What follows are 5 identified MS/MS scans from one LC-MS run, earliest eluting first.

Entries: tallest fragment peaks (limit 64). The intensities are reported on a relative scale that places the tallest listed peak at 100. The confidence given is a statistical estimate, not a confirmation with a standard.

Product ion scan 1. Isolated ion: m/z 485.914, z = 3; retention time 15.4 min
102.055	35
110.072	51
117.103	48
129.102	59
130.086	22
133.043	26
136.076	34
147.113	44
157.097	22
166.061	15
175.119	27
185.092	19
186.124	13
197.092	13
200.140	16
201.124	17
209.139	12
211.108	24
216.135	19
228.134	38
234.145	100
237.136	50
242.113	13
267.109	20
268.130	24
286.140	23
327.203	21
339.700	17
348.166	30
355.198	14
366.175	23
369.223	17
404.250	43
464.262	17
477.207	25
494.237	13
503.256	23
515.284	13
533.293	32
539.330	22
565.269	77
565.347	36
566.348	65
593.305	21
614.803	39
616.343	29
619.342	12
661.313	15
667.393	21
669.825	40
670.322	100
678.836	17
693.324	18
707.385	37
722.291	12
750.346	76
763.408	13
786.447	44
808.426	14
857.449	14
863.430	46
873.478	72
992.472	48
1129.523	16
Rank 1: VQVHELGC[+57.0215]EGISK
Probability: 0.99
Competing matches: none
Matched intensity: 63%
Precursor neutral mass: 1454.720 Da
Marked peaks: 147.113 y1+ | 234.145 y2+ | 404.250 y4+ | 533.293 y5+ | 693.324 y6+ | 750.346 y7+ | 863.430 y8+ | 992.472 y9+ | 1129.523 y10+ | 565.269 y10++ | 614.803 y11++ | 678.836 y12++ | 228.134 b2+ | 327.203 b3+ | 464.262 b4+ | 593.305 b5+ | 763.408 b7+ | 129.102 y1-H2O+ | 130.086 y1-NH3+ | 216.135 y2-H2O+ | 515.284 y5-H2O+ | 669.825 y12-H2O++ | 670.322 y12-NH3++ | 211.108 b2-NH3+ | 200.140 a2+ | 201.124 int IS | 209.139 int VH-CO | 237.136 int VH | 267.109 int HE | 348.166 int VHE-H2O | 366.175 int VHE | 494.237 int QVHE | 102.055 imm(E) | 110.072 imm(H) | 133.043 imm(C(cam))
Looks chimeric with: PSGLLAQER, 2+, precursor 485.77. Ions: 175.119 y1+ | 185.092 b2+ | 242.113 b3+ | 355.198 b4+ | 503.256 y4+ | 616.343 y5+ | 786.447 y7+ | 873.478 y8+

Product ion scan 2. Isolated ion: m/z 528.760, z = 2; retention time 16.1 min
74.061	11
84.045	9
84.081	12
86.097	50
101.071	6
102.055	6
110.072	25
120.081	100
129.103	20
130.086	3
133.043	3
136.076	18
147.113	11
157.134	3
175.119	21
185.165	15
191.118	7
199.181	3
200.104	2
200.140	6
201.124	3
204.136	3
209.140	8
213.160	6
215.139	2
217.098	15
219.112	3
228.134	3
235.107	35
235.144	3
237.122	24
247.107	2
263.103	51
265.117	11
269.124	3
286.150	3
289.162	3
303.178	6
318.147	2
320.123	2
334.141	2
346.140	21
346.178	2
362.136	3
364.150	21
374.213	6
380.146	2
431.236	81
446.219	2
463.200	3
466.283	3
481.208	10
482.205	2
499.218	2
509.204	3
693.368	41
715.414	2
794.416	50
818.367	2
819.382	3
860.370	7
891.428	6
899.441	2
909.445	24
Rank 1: FDTYVGAQR
Probability: 0.99
Competing matches: none
Matched intensity: 69%
Precursor neutral mass: 1055.505 Da
Marked peaks: 175.119 y1+ | 303.178 y2+ | 374.213 y3+ | 431.236 y4+ | 693.368 y6+ | 794.416 y7+ | 909.445 y8+ | 263.103 b2+ | 364.150 b3+ | 286.150 y2-NH3+ | 891.428 y8-H2O+ | 446.219 y8-H2O++ | 346.140 b3-H2O+ | 509.204 b4-H2O+ | 235.107 a2+ | 200.104 int AQ | 228.134 int VGA | 237.122 int TY-CO | 247.107 int TY-H2O | 265.117 int TY | 362.136 int DTY-H2O | 380.146 int DTY | 74.061 imm(T) | 84.045 imm(Q-NH3) | 101.071 imm(Q) | 120.081 imm(F) | 136.076 imm(Y)

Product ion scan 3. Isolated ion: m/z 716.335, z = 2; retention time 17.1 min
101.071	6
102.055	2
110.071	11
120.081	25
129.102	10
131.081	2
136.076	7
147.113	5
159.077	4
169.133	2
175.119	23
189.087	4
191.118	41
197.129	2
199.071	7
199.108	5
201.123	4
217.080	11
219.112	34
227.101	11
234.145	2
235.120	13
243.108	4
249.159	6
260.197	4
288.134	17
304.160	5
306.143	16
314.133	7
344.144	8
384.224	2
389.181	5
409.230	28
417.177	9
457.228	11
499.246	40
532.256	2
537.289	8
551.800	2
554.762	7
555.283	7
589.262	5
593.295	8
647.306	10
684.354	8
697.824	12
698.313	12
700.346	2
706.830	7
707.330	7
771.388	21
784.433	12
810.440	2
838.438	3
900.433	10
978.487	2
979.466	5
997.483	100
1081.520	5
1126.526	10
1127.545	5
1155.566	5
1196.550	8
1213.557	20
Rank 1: AFSEPESFQPHR
Probability: 0.99
Competing matches: none
Matched intensity: 73%
Precursor neutral mass: 1430.655 Da
Marked peaks: 175.119 y1+ | 409.230 y3+ | 537.289 y4+ | 684.354 y5+ | 771.388 y6+ | 900.433 y7+ | 997.483 y8+ | 499.246 y8++ | 1126.526 y9+ | 1213.557 y10+ | 219.112 b2+ | 306.143 b3+ | 979.466 y8-H2O+ | 554.762 y9-H2O++ | 288.134 b3-H2O+ | 417.177 b4-H2O+ | 191.118 a2+ | 707.330 prec-H2O++ | 189.087 int SE-CO | 199.071 int SE-H2O | 199.108 int EP-CO | 217.080 int SE | 227.101 int EP | 235.120 int PH | 314.133 int SEP | 589.262 int PESFQ | 101.071 imm(Q) | 102.055 imm(E) | 110.071 imm(H) | 120.081 imm(F)

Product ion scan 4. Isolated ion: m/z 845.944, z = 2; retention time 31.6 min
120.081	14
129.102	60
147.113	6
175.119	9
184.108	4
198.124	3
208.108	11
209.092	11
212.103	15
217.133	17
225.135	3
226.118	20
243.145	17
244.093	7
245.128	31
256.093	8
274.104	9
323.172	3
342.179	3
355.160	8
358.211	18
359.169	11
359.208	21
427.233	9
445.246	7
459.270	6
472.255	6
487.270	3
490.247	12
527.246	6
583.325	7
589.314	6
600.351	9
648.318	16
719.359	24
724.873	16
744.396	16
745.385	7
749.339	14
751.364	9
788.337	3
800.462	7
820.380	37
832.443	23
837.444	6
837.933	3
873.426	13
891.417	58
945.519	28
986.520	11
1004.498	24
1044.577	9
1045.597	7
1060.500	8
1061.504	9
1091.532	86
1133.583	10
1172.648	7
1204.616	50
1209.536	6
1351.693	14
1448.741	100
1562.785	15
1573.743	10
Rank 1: KNPFLSLAAC[+57.0215]VMPSR
Probability: 0.99
Competing matches: none
Matched intensity: 63%
Precursor neutral mass: 1689.873 Da
Marked peaks: 175.119 y1+ | 359.208 y3+ | 490.247 y4+ | 589.314 y5+ | 749.339 y6+ | 820.380 y7+ | 891.417 y8+ | 1004.498 y9+ | 1091.532 y10+ | 1204.616 y11+ | 1351.693 y12+ | 1448.741 y13+ | 724.873 y13++ | 1562.785 y14+ | 243.145 b2+ | 487.270 b4+ | 600.351 b5+ | 800.462 b7+ | 245.128 y2-NH3+ | 342.179 y3-NH3+ | 225.135 b2-H2O+ | 226.118 b2-NH3+ | 323.172 b3-NH3+ | 583.325 b5-NH3+ | 459.270 a4+ | 184.108 int NP-CO | 212.103 int NP | 358.211 int PFL | 359.169 int NPF | 445.246 int PFLS | 472.255 int NPFL | 120.081 imm(F)

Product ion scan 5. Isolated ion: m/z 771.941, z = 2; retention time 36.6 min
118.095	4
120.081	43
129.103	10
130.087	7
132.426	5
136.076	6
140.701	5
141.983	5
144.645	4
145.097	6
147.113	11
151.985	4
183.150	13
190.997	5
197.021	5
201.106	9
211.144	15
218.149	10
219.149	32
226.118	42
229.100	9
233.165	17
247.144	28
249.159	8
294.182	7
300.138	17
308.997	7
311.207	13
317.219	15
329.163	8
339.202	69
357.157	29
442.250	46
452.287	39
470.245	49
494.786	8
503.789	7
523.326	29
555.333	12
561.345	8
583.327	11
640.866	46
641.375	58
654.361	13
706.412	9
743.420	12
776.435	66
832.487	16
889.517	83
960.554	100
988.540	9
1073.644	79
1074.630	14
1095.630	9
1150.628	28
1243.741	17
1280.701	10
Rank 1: MPAGLIAGASLLMVAK
Probability: 0.99
Competing matches: none
Matched intensity: 61%
Precursor neutral mass: 1541.867 Da
Marked peaks: 147.113 y1+ | 218.149 y2+ | 317.219 y3+ | 561.345 y5+ | 832.487 y8+ | 889.517 y9+ | 960.554 y10+ | 1073.644 y11+ | 1243.741 y13+ | 706.412 y15++ | 229.100 b2+ | 300.138 b3+ | 357.157 b4+ | 470.245 b5+ | 583.327 b6+ | 654.361 b7+ | 1095.630 b12+ | 129.103 y1-H2O+ | 130.087 y1-NH3+ | 201.106 a2+ | 329.163 a4+ | 442.250 a5+ | 555.333 a6+ | 226.118 int PAG | 339.202 int PAGL | 452.287 int PAGLI | 523.326 int PAGLIA

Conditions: The sample material stems from Homo sapiens. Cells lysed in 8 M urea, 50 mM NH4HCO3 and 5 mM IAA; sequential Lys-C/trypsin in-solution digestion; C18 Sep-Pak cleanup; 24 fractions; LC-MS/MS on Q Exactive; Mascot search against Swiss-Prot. The peptide ions were fragmented by HCD.